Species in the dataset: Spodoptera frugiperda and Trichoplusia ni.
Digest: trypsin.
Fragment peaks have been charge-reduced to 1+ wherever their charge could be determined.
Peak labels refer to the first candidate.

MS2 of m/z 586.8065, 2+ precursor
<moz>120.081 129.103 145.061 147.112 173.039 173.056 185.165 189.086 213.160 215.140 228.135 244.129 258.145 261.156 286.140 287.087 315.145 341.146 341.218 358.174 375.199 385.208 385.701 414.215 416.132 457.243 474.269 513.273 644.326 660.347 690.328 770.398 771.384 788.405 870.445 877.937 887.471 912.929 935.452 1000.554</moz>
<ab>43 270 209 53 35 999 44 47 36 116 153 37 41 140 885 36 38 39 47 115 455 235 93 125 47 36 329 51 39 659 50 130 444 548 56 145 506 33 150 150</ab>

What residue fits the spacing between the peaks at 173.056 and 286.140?
The gap equals 113.084 and corresponds to leucine or isoleucine (L/I), which has a residue mass of 113.084.

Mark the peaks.
173.056 is b1, 286.140 is b2, 660.347 is y5, 788.405 is y6, 887.471 is y7, 375.199 is y3, 771.384 is y6-NH3, 474.269 is y4, 129.103 is y1-H2O, 385.208 is b3, 145.061 is a1, 228.135 is VQ internal, 1000.554 is y8, 261.156 is y2, 414.215 is VQW internal, 358.174 is y3-NH3, 870.445 is y7-NH3, 147.112 is y1, 341.218 is IVQ internal, 185.165 is IV-CO internal, 258.145 is a2, 315.145 is QW internal, 244.129 is y2-NH3, 457.243 is y4-NH3, 213.160 is IV internal

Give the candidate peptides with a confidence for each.
(carb)-EIVQWVNNK
Reliability: 0.90

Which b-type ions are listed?
b1, b2 and b3.

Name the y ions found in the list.
y1, y2, y3, y4, y5, y6, y7 and y8.

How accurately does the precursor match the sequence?
Expected m/z 586.8066; deviation -0.1 ppm.